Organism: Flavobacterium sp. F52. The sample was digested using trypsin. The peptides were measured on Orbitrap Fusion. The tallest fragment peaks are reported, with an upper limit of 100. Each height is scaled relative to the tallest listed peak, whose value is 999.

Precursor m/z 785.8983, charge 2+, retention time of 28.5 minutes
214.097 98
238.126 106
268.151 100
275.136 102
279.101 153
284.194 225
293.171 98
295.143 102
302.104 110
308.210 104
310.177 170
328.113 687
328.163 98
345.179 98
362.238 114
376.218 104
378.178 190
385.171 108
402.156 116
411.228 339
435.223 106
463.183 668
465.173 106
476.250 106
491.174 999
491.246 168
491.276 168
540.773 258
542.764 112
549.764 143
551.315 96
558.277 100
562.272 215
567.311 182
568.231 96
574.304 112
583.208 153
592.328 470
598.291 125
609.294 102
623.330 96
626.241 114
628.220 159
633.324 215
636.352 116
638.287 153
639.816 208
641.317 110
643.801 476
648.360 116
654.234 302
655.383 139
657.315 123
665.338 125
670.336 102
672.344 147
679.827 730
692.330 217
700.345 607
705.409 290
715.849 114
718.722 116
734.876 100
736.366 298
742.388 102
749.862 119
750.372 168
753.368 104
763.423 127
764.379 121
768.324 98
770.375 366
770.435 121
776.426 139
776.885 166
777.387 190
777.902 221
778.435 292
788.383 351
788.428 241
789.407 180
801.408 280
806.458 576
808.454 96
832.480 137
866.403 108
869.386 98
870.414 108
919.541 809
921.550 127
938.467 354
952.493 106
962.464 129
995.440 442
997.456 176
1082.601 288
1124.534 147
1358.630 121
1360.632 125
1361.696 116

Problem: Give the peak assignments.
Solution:
m/z 310.177: y2+
m/z 411.228: y3+
m/z 567.311: y5+
m/z 801.408: y7+
m/z 938.467: y8+
m/z 540.773: y10++
m/z 598.291: y11++
m/z 1358.630: y12+
m/z 679.827: y12++
m/z 736.366: y13++
m/z 376.218: b3+
m/z 491.246: b4+
m/z 633.324: b6+
m/z 770.375: b7+
m/z 742.388: a7+
m/z 776.885: precursor-H2O++
m/z 777.387: precursor-NH3++

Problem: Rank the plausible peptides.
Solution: VIYDAAHSFGVTYK [confident, 99%]

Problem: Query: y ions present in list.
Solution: y2, y3, y5, y7, y8, y10, y11, y12 and y13.

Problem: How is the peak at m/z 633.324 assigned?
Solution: m/z 633.324 corresponds to b6+, i.e. the first 6 residues (VIYDAA), charge 1+.

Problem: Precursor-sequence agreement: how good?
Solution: The mass error is -0.4 ppm, as the calculated m/z is 785.8986.

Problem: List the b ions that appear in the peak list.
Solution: b3, b4, b6 and b7.